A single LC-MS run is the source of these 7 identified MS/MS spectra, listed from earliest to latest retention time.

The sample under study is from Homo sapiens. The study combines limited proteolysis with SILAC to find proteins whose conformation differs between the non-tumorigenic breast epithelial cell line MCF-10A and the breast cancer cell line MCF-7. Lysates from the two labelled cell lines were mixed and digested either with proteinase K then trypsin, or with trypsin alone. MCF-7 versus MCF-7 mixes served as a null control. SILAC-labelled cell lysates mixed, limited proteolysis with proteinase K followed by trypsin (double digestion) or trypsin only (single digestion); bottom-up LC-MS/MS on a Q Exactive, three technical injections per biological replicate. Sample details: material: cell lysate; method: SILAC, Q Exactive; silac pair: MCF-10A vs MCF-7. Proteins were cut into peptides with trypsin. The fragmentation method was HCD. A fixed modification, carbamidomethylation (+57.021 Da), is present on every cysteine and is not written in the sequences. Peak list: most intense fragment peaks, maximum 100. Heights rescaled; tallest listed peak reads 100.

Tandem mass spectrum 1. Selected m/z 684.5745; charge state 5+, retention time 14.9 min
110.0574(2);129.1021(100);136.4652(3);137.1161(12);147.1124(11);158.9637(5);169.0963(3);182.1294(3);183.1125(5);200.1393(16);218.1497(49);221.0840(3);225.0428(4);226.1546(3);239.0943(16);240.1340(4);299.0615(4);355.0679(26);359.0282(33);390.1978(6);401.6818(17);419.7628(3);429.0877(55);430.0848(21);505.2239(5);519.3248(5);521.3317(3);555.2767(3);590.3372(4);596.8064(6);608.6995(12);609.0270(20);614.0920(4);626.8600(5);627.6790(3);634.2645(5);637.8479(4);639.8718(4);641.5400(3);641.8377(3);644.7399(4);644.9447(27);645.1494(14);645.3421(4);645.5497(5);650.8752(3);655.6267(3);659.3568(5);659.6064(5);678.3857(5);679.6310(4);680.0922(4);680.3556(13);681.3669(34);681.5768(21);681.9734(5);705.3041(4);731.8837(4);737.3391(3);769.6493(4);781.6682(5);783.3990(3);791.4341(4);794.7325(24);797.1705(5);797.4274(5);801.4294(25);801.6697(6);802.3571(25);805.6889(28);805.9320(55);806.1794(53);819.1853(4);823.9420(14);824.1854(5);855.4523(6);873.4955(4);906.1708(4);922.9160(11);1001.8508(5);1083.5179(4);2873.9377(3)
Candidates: {"KAPAKKGEKVPKGKKGKADAGKEGNNPAEN[Deamidated]GDAK": "good"}
Monoisotopic mass: 3417.8328 Da
Matched intensity: 28%
Organism: Homo sapiens
Precursor neutral mass: 3417.836 Da
Stretches of unproven order: K1-A2, P3-V10, P11-N26, G31-D32
Annotation: y1-H2O = 129.1021; y1 = 147.1124; b2-H2O = 182.1294; b2-NH3 = 183.1125; b2 = 200.1393; y2 = 218.1497; y4 = 390.1978; y8 2+ = 401.6818; y5 = 505.2239; b10 2+ = 519.3248; y6 = 634.2645; y7 = 705.3041; y24 3+ = 794.7325; y8 = 802.3571

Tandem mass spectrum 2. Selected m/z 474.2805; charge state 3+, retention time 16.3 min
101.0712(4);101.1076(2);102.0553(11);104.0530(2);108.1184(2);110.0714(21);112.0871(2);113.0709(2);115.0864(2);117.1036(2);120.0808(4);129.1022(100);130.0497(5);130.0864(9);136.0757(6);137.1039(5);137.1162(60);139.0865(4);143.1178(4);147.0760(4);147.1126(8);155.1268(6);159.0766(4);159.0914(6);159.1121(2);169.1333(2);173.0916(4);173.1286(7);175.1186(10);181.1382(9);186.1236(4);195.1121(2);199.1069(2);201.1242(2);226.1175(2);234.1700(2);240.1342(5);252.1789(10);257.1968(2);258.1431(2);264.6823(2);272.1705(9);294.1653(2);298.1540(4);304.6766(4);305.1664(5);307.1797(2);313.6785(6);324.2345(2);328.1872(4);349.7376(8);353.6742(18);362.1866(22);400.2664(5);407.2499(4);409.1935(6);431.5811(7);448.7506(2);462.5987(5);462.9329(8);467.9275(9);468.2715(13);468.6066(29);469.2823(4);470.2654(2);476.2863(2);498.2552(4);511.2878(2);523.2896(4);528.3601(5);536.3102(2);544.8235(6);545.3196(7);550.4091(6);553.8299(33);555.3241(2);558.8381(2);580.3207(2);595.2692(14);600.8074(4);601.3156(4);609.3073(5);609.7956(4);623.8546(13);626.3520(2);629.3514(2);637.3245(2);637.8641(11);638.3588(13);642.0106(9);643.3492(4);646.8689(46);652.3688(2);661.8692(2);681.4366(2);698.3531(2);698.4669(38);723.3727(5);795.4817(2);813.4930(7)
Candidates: {"KWHRN[Deamidated]GIKKPR": "firm"}
Monoisotopic mass: 1419.8211 Da
Matched intensity: 46%
Organism: Homo sapiens
Precursor neutral mass: 1419.820 Da
Stretches of unproven order: H3-R4, G6-I7
Annotation: a1 = 101.1076; imm. H = 110.0714; imm. R-NH3 = 112.0871; imm. W = 159.0914; y1 = 175.1186; KK internal = 257.1968; y4 2+ = 264.6823; y2 = 272.1705; HR internal = 294.1653; b2-NH3 = 298.1540; b4 2+ = 304.6766; y6 2+ = 349.7376; b5-NH3 2+ = 353.6742; b5 2+ = 362.1866; y3 = 400.2664; y7 2+ = 407.2499; HRN[Deamidated] internal = 409.1935; y10 3+ = 431.5811; p-H2O 3+ = 468.2715; p-NH3 3+ = 468.6066; b8 2+ = 511.2878; y4 = 528.3601; y9-NH3 2+ = 545.3196; y9 2+ = 553.8299; WHRN[Deamidated] internal = 595.2692; b10 2+ = 623.8546; y10-NH3 2+ = 638.3588; y10 2+ = 646.8689; y6-NH3 = 681.4366; y6 = 698.4669; b5 = 723.3727; y7 = 813.4930

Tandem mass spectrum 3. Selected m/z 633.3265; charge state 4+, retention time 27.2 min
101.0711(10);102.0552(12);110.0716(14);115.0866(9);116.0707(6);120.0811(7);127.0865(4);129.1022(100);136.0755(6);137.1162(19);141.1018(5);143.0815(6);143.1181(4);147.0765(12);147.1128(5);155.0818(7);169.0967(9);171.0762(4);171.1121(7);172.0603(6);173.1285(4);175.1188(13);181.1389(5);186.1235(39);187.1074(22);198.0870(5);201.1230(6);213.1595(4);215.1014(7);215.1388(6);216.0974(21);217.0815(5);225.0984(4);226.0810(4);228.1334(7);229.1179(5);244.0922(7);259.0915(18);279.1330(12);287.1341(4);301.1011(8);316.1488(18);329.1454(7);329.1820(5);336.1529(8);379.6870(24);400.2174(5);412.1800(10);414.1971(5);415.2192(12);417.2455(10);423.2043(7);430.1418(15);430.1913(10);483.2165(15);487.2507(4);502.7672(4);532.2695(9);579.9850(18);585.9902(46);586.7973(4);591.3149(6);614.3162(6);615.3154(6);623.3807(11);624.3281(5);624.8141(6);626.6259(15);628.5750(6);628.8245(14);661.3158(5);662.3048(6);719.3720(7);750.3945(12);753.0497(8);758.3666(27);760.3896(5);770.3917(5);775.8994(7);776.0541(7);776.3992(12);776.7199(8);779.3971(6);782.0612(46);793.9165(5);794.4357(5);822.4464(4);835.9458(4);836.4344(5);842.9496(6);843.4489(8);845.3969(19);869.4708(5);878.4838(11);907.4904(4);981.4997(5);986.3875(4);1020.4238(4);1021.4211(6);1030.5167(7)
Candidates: {"GKSTEEARKELQAAGKSPEDLER at M+1": "good"}
Monoisotopic mass: 2528.2831 Da
Matched intensity: 32%
Organism: Homo sapiens
Precursor neutral mass: 2529.277 Da (M+1 peak)
Stretches of unproven order: G1-K2, E5-R8, K9-Q12, L21-E22
Annotation: imm. Q = 101.0711; imm. E = 102.0552; b2-NH3 = 169.0967; y1 = 175.1188; b2 = 186.1235; y2-NH3 = 287.1341; y6 2+ = 379.6870; y3-NH3 = 400.2174; y7-H2O 2+ = 414.1971; y3 = 417.2455; y7 2+ = 423.2043; y8 2+ = 487.2507; y4 = 532.2695; y11 2+ = 586.7973; b17 3+ = 591.3149; p-H2O 4+ = 628.5750; p-NH3 4+ = 628.8245; y5 = 661.3158; y19 3+ = 719.3720; b14 2+ = 750.3945; y20 3+ = 753.0497; y6 = 758.3666; b15-NH3 2+ = 770.3917; y21 3+ = 782.0612; y15 2+ = 835.9458; b16 2+ = 842.9496; b16 2+ 13C = 843.4489; y7 = 845.3969; y9 = 1030.5167

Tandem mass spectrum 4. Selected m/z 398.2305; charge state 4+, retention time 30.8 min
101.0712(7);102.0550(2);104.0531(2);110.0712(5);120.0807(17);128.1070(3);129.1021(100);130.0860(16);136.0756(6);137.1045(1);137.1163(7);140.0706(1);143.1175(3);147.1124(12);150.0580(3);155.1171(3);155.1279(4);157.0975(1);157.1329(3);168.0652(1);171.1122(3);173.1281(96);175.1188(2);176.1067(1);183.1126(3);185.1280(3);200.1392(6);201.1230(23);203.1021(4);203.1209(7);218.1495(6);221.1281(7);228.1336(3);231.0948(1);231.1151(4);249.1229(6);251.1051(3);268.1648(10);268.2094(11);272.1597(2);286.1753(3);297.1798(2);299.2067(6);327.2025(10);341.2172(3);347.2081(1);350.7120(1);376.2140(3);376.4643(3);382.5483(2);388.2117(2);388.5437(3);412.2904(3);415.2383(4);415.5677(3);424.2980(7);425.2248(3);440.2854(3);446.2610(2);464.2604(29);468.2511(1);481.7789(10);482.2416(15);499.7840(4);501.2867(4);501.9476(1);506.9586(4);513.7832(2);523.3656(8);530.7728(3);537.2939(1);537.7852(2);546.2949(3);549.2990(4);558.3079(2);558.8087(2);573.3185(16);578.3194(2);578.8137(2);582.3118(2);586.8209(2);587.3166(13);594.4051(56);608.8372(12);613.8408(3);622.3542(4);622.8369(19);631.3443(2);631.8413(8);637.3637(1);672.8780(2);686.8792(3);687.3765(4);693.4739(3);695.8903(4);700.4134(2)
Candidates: {"AKFAGRNFRNPLAK": "good"}
Monoisotopic mass: 1588.8950 Da
Matched intensity: 34%
Organism: Homo sapiens
Precursor neutral mass: 1588.893 Da
Stretches of unproven order: A4-N10, P11-L12
Annotation: imm. F = 120.0807; y1-H2O = 129.1021; y1-NH3 = 130.0860; y1 = 147.1124; b2-NH3 = 183.1126; b2 = 200.1392; y2-NH3 = 201.1230; y2 = 218.1495; b3 = 347.2081; b10 3+ = 388.2117; y11 3+ = 415.2383; y12 3+ = 464.2604; y13 3+ = 506.9586; y10-NH3 2+ = 578.3194; y11-NH3 2+ = 613.8408; y11 2+ = 622.3542; b12 2+ = 686.8792; y12-NH3 2+ = 687.3765; y12 2+ = 695.8903

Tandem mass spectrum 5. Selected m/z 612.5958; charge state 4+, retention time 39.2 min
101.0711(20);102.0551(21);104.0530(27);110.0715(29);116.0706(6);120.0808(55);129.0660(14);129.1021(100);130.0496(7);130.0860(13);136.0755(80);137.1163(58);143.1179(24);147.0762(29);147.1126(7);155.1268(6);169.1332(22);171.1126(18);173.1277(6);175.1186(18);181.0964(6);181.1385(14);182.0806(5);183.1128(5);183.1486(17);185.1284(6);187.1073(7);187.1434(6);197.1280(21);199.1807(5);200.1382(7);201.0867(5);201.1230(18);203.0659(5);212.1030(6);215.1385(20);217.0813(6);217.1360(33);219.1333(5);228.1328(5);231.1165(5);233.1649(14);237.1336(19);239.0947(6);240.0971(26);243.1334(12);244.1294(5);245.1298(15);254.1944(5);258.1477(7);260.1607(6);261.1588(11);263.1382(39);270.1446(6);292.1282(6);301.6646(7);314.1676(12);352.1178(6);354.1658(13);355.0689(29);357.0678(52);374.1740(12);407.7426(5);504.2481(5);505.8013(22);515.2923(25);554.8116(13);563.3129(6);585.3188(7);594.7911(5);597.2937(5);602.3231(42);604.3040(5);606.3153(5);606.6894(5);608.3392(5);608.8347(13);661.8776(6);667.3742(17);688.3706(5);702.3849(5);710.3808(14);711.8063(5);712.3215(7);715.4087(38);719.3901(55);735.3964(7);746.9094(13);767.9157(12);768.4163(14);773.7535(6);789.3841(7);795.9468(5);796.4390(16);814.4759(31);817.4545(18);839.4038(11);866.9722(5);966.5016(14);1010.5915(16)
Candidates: {"KVKKYEQGFITDPVVLSPKDR": "firm"}
Monoisotopic mass: 2446.3584 Da
Matched intensity: 35%
Organism: Homo sapiens
Precursor neutral mass: 2446.354 Da
Stretches of unproven order: V2-F9, I10-T11, P18-D20
Annotation: imm. Q = 101.0711; imm. E = 102.0551; imm. F = 120.0808; imm. Y = 136.0755; y1 = 175.1186; y4 2+ = 258.1477; y5 2+ = 301.6646; y7 2+ = 407.7426; y9 2+ = 505.8013; y4 = 515.2923; b9 2+ = 554.8116; y10 2+ = 563.3129; y5 = 602.3231; p-NH3 4+ = 608.3392; b11 2+ = 661.8776; b12-H2O 2+ = 710.3808; y6 = 715.4087; b12 2+ = 719.3901; y13-NH3 2+ = 735.3964; b13 2+ = 767.9157; b13 2+ 13C = 768.4163; y20 3+ = 773.7535; y7 = 814.4759; b14 2+ = 817.4545; b15 2+ = 866.9722; y9 = 1010.5915

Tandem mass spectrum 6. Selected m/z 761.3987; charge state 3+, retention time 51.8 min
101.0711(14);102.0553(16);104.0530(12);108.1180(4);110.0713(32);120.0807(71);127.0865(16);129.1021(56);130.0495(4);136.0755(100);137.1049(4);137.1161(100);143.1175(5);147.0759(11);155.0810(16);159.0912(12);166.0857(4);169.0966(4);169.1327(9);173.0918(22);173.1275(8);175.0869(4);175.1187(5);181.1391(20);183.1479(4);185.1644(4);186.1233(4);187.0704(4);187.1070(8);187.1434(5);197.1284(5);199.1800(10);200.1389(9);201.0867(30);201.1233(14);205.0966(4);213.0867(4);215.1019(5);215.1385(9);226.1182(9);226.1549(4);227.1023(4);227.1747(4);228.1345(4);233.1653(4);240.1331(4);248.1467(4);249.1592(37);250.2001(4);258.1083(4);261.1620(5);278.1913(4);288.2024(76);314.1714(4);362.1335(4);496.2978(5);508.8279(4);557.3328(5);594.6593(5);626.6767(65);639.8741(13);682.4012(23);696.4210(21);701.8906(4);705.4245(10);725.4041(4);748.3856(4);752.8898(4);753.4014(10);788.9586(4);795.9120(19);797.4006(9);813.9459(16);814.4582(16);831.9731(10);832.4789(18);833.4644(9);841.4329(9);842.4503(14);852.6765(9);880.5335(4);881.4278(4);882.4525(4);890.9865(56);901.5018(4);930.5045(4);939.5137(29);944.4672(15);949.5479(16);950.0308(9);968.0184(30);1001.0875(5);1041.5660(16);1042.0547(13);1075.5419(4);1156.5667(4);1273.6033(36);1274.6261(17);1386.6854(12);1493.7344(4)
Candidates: {"AEFGPPGPGAGSRGLSGTAVLDLR": "good"}
Monoisotopic mass: 2281.1815 Da
Matched intensity: 28%
Organism: Homo sapiens
Precursor neutral mass: 2281.174 Da
Stretches of unproven order: A1-E2, P8-A10, G11-D22
Annotation: imm. E = 102.0553; imm. F = 120.0807; a2 = 173.0918; y1 = 175.1187; b2 = 201.0867; PGA internal = 226.1182; y2 = 288.2024; y17 2+ = 813.9459; y18-H2O 2+ = 833.4644; y18 2+ = 842.4503; b10 = 881.4278; y19 2+ = 890.9865; y20-H2O 2+ = 930.5045; y20 2+ = 939.5137; y21 2+ = 968.0184; y22 2+ = 1041.5660

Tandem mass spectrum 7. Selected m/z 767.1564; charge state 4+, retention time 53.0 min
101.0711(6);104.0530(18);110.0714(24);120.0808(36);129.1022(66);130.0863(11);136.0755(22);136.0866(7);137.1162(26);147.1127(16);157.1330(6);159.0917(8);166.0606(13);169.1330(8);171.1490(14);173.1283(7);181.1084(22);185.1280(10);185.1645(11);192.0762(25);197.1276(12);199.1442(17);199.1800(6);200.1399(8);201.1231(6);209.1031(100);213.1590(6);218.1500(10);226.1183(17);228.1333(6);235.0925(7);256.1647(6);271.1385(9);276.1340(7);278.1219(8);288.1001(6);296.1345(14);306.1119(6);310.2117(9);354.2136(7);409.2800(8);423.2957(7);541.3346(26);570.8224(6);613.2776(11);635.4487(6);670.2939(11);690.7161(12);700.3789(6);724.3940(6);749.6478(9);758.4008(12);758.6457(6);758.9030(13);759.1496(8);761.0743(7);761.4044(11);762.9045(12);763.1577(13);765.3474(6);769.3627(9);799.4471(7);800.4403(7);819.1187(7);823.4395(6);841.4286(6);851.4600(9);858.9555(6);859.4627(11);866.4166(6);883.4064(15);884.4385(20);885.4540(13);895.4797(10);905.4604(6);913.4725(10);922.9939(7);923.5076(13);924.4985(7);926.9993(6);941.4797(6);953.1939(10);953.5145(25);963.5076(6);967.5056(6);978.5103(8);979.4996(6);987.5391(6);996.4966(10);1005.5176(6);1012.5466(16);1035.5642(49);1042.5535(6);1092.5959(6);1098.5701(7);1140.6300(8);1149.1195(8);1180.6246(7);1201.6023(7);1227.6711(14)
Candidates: {"AHSSMVGVNLPQKAGGFLMKKELNYFAK": "firm"}
Monoisotopic mass: 3064.5991 Da
Matched intensity: 58%
Organism: Homo sapiens
Precursor neutral mass: 3064.596 Da
Stretches of unproven order: A1-H2, S4-M5, P11-Q12, G15-F17, L18-M19, E22-F26
Annotation: imm. Q = 101.0711; imm. M = 104.0530; imm. H = 110.0714; imm. F = 120.0808; y1-H2O = 129.1022; y1-NH3 = 130.0863; imm. Y = 136.0755; y1 = 147.1127; a2 = 181.1084; y2-H2O = 200.1399; y2-NH3 = 201.1231; b2 = 209.1031; y2 = 218.1500; PQ internal = 226.1183; NL internal = 228.1333; VGV internal = 256.1647; GVN internal = 271.1385; b3-H2O = 278.1219; SSM-H2O internal = 288.1001; b3 = 296.1345; SSM internal = 306.1119; PQK internal = 354.2136; y9 2+ = 570.8224; b6 = 613.2776; b7 = 670.2939; y18 3+ = 690.7161; b16-H2O 2+ = 758.9030; p-NH3 4+ = 762.9045; p-NH3 4+ 13C = 763.1577; b8 = 769.3627; y21 3+ = 799.4471; y14 2+ = 823.4395; b17 2+ = 841.4286; y23 3+ = 851.4600; y15 2+ = 858.9555; y15 2+ 13C = 859.4627; b9 = 883.4064; y7 = 884.4385; y16 2+ = 922.9939; y26 3+ = 953.1939; b19 2+ = 963.5076; y17-NH3 2+ = 978.5103; b10 = 996.4966; y8 = 1012.5466; y18 2+ = 1035.5642; y9 = 1140.6300; y20 2+ = 1149.1195